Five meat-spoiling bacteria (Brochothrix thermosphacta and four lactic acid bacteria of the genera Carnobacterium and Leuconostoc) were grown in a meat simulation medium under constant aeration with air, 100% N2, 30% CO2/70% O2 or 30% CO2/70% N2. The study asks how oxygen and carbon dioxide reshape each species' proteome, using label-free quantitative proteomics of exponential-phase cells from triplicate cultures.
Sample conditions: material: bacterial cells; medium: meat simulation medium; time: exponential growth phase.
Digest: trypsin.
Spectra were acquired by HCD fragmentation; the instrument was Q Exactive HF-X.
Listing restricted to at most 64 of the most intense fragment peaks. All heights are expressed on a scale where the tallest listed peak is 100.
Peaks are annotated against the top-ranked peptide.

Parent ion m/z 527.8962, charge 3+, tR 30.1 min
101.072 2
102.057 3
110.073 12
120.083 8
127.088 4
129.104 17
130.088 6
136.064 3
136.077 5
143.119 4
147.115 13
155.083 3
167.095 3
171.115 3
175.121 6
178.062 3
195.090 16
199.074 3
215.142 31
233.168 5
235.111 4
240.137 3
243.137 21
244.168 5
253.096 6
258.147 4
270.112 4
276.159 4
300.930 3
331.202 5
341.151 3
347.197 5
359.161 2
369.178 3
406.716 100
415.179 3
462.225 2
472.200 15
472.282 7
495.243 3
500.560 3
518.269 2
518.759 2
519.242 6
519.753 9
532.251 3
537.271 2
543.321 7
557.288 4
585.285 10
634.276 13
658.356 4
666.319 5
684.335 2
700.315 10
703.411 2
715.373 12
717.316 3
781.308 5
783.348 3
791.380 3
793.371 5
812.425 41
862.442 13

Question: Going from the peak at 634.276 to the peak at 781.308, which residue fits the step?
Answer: The separation is 147.032, consistent with methionine (M) with oxidation at residue mass 147.035.

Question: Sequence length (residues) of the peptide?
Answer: It contains 15 residues.

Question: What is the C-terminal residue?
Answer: Lysine, K.

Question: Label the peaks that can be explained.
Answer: y1 +K (147.115), y2 +E (276.159), y3 +A (347.197), y4 +D (462.225), y6 +DG (634.276), y7 +M[+15.9949] (781.308), b2 +HG (195.090), b4 +GY (415.179), b5 +G (472.200), b6 +L (585.285), b7 +D (700.315), y1-H2O (129.104), y1-NH3 (130.088), y2-H2O (258.147), y7-CH4SO (717.316), b8-H2O (783.348), a2 (167.095), a6 (557.288), imm. E (102.057), imm. H (110.073), imm. Y (136.077)

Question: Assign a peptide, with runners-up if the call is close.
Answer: HGGYGLDTM[+15.9949]DGDAEK (firm, 99%)

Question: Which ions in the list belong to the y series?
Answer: y1, y2, y3, y4, y6 and y7.

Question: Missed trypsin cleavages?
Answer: None were missed.